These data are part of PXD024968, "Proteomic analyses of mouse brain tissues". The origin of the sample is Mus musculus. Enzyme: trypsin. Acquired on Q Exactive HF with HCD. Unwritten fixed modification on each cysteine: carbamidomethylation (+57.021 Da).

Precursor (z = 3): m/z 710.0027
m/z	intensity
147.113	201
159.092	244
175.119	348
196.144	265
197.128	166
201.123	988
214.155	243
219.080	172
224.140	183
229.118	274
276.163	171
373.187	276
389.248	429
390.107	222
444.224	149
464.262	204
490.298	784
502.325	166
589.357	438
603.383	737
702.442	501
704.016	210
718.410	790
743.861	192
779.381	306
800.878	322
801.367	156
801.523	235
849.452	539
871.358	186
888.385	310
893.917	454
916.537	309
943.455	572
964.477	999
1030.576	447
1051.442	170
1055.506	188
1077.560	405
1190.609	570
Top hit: GDGTNPFQAYLDMDLTLTR, 0.99
Modifications: none
Elemental formula: C92H142N24O32S
Monoisotopic mass: 2126.9943 Da
Precursor error: -3.8 ppm
Matched intensity: 52%
Cleavages seen: 10 of 18
Residues whose order the peaks leave open: G1-A9
Fragment matches: 175.119 [y1]; 201.123 [int(LD-CO)]; 229.118 [int(LD)]; 276.163 [y2]; 373.187 [int(PFQ)]; 389.248 [y3]; 444.224 [int(PFQA)]; 490.298 [y4]; 603.383 [y5]; 718.410 [y6]; 849.452 [y7]; 871.358 [b9-NH3]; 888.385 [b9]; 964.477 [y8]; 1051.442 [b10]; 1077.560 [y9]